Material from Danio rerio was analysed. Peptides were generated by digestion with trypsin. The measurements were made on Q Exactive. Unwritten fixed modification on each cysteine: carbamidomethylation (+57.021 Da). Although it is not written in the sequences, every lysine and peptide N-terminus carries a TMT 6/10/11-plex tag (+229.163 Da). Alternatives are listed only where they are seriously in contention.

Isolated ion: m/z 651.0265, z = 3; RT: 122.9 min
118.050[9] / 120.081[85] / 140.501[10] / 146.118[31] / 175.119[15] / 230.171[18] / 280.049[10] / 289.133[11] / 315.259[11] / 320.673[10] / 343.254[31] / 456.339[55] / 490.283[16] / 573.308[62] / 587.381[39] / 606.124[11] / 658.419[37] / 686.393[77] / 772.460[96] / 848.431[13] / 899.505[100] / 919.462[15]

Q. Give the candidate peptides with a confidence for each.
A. ILMANFLAQTEALMR
How sure: 0.99

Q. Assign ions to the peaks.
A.
772.460 → b5
120.081 → imm. F
456.339 → b2
587.381 → b3
658.419 → b4
343.254 → b1
230.171 → intact tag
490.283 → y4
919.462 → y8
175.119 → y1
848.431 → y7
315.259 → a1
289.133 → y2-NH3

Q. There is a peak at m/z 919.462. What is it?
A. At m/z 919.462: y8, corresponding to the last 8 residues (AQTEALMR), charge 1+.

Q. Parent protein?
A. Glucose-6-phosphate isomerase (gpia, A0A8M1PDD1), residues 423 to 437.

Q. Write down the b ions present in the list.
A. b1, b2, b3, b4 and b5.

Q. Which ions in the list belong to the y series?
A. y1, y4, y7 and y8.